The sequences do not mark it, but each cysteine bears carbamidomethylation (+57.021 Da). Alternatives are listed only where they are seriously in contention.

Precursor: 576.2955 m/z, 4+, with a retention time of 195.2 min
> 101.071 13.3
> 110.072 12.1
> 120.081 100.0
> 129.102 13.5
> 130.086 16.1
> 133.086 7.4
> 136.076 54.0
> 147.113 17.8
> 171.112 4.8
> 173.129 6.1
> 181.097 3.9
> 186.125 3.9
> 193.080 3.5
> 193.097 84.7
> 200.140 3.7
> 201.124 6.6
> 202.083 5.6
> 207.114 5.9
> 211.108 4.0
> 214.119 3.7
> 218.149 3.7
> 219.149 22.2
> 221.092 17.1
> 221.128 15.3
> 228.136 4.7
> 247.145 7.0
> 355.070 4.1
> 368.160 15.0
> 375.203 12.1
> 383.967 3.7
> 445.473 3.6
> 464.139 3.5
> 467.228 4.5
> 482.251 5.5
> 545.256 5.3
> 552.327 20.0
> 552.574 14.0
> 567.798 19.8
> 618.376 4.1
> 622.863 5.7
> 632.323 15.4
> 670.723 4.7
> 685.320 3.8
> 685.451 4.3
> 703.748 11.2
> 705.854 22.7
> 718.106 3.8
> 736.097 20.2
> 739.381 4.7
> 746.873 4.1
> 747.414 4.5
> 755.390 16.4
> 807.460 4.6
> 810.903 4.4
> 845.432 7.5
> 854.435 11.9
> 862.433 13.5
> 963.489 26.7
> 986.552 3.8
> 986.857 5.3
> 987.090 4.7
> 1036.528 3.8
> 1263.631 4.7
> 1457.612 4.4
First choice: GYFVQPTVFSNVTDEMRIAK (confidence 0.99)
Modified residues: none
Theoretical neutral mass: 2301.1464 Da
Mass error: +2.8 ppm
Share of listed intensity explained: 70%
Backbone bonds with an ion: 13 of 19
Protein: Aldehyde dehydrogenase 1A1 (ALDH1A1, P00352)
Position in protein: 379-398
Protein's organism: Homo sapiens
Order taken from the database: G1-Y2, P6-T7, S10-V12, M16-I18
Fragment annotation:
- immonium Q, 101.071
- immonium F, 120.081
- y1-H2O, 129.102
- y1-NH3, 130.086
- immonium Y, 136.076
- y1, 147.113
- internal NV-CO, 186.125
- a2, 193.097
- y2-H2O, 200.140
- y2-NH3, 201.124
- internal SN, 202.083
- internal NV, 214.119
- y2, 218.149
- internal FV-CO, 219.149
- b2, 221.092
- internal VQ, 228.136
- internal FV, 247.145
- b3, 368.160
- internal FVQ, 375.203
- b4, 467.228
- y8++, 482.251
- y5, 618.376
- y11++, 632.323
- y12++, 705.854
- y13-NH3++, 746.873
- y6, 747.414
- y13++, 755.390
- y15++, 854.435
- y7, 862.433
- y8, 963.489
- y11, 1263.631

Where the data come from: Taxon: Homo sapiens. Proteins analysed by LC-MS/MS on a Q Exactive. The digesting enzyme was trypsin. The peptide ions were fragmented by HCD.